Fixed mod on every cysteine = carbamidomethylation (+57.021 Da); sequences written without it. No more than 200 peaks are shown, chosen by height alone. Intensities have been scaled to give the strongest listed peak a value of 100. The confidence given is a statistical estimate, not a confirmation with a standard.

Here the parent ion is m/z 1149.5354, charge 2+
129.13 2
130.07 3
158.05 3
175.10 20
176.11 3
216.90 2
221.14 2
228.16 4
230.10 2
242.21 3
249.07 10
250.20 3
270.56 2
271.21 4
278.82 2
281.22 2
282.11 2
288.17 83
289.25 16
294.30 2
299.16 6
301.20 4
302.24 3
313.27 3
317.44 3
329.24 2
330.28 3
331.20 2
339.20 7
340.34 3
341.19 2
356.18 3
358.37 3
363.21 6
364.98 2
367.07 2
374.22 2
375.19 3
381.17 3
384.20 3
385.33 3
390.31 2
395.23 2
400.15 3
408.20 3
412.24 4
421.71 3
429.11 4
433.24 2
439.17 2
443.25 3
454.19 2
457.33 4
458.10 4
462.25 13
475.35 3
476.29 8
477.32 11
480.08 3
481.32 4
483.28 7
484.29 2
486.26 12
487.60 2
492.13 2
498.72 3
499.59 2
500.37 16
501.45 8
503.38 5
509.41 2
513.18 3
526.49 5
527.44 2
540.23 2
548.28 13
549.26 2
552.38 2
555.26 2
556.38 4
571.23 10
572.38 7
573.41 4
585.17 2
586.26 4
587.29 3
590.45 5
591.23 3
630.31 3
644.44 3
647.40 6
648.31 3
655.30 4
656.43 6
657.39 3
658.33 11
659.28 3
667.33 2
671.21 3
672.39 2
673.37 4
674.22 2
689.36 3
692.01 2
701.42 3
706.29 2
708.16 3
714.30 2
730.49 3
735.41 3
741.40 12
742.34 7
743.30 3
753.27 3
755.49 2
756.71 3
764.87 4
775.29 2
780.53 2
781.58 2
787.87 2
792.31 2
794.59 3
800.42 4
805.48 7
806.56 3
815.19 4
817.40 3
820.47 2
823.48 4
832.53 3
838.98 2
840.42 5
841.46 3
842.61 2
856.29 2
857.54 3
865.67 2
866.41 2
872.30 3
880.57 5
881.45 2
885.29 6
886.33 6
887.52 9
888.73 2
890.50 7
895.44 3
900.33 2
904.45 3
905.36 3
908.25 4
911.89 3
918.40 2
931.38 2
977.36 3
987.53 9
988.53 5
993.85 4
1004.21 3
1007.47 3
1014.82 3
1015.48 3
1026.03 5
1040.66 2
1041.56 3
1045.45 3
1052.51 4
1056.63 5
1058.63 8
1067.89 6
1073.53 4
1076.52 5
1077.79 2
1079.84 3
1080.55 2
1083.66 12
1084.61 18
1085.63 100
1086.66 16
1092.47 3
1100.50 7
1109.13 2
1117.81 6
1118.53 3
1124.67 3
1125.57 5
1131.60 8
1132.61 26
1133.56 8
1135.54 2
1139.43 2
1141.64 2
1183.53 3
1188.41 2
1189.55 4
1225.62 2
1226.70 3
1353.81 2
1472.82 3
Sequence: M[Oxidation]TNLNYQQTHFVM[Oxidation]SAPDIR
Est. probability: 99%
Next best: nothing close
Calculated mass: 2297.0569 Da
Bonds covered: 10 of 18
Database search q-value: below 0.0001
Residues the ladder does not order: M1-T2, N5-Y6, Q7-F11, V12-M13, P16-D17
Ion assignments:
mz,ion
175.10,y1 +R
288.17,y2 +I
500.37,y4 +PD
571.23,y5 +A
658.33,y6 +S
904.45,y8 +VM[Oxidation]
249.07,b2 +M[Oxidation]T
363.21,b3 +N
476.29,b4 +L
753.27,b6 +NY
483.28,y4-NH3
1092.47,b9-H2O
484.29,y4-NH3 isotope
659.28,y6 isotope

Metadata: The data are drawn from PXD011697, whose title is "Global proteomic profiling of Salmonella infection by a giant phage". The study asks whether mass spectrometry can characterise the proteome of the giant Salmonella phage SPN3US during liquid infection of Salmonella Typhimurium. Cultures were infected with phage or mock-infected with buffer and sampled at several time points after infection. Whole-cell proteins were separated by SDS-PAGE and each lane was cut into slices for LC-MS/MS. Protease used: trypsin. The spectra were recorded on Orbitrap Fusion Lumos. MS2 resolution: low (0.5 m/z tolerance).